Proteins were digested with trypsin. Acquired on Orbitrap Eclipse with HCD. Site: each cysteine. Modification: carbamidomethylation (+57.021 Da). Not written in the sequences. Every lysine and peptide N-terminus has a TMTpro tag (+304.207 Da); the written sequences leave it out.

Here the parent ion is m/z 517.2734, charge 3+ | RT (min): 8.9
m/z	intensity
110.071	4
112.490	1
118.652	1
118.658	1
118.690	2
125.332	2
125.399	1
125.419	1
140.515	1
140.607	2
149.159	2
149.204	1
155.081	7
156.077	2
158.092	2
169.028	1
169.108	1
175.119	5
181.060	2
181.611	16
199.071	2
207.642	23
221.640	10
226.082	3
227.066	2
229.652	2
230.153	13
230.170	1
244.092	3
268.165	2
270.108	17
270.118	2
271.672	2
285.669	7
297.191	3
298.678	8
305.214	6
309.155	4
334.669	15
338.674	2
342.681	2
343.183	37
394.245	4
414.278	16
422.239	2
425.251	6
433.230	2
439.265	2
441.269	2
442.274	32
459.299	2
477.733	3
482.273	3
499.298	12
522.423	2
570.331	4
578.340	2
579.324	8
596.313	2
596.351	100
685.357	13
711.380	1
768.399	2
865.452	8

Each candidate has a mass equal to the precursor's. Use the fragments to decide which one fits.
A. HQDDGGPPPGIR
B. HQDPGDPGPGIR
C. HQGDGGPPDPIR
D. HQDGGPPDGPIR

Result: B, HQDPGDPGPGIR. Matched b and y ion counts: 9 for A, 15 for B, 5 for C and 9 for D.

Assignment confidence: 99%
Annotated peaks: 110.071 -> imm H | 155.081 -> internal-PG | 158.092 -> y1-NH3 | 175.119 -> y1 | 221.640 -> b1 2+ | 244.092 -> internal-QD | 268.165 -> internal-PGI | 270.108 -> internal-DPG | 285.669 -> b2 2+ | 298.678 -> y6 2+ | 305.214 -> tag ion | 309.155 -> internal-PGPG | 334.669 -> b3-NH3 2+ | 343.183 -> b3 2+ | 414.278 -> a1 | 422.239 -> internal-PGPGI | 425.251 -> y4-NH3 | 433.230 -> y9 2+ | 442.274 -> b1 | 477.733 -> b6 2+ | 482.273 -> y5-NH3 | 499.298 -> y5 | 570.331 -> b2 | 579.324 -> y6-NH3 | 596.351 -> y6 | 685.357 -> b3 | 711.380 -> y7 | 768.399 -> y8 | 865.452 -> y9